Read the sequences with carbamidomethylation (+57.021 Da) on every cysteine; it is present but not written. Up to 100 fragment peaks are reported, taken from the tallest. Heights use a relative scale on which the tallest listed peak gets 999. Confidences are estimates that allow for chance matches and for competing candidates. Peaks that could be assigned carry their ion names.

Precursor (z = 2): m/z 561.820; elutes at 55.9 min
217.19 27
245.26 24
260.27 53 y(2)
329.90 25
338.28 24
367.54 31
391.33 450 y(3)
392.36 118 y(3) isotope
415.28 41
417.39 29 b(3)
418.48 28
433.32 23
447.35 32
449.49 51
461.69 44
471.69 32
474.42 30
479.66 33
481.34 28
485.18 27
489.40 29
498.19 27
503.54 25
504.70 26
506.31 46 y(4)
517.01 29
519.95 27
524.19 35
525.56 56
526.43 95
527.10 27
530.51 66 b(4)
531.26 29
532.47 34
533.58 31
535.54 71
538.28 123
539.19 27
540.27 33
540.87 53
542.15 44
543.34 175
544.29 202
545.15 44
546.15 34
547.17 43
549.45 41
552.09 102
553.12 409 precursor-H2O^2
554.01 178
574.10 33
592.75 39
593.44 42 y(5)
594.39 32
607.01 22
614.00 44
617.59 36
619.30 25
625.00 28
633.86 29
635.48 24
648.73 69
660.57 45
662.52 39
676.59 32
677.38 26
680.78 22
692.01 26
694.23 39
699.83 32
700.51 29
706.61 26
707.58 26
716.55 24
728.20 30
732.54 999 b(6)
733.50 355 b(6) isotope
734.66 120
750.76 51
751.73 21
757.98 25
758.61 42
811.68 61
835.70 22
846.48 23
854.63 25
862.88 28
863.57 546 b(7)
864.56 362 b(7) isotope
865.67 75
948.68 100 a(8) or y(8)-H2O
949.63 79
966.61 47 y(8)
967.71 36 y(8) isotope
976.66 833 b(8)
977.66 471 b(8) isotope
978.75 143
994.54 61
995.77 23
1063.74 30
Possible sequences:
  RLFLSDMIK, probability 0.98
Modified residues: none
Molecular formula: C51H87N13O13S
Cleavages seen: 7 of 8
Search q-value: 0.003
Protein: Neurobeachin (Nbea, Q9EPN1)
Organism: Mus musculus

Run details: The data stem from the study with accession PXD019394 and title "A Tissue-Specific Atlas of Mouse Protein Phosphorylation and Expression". Species: Mus musculus. Conditions of this sample: run type: fraction series; material: brain; extract: whole proteome, in-gel tryptic digest; fraction: 2. The protease used was trypsin. Fragmentation was carried out by CID, with LTQ Orbitrap as the instrument. Fragment m/z values are accurate only to about 0.5.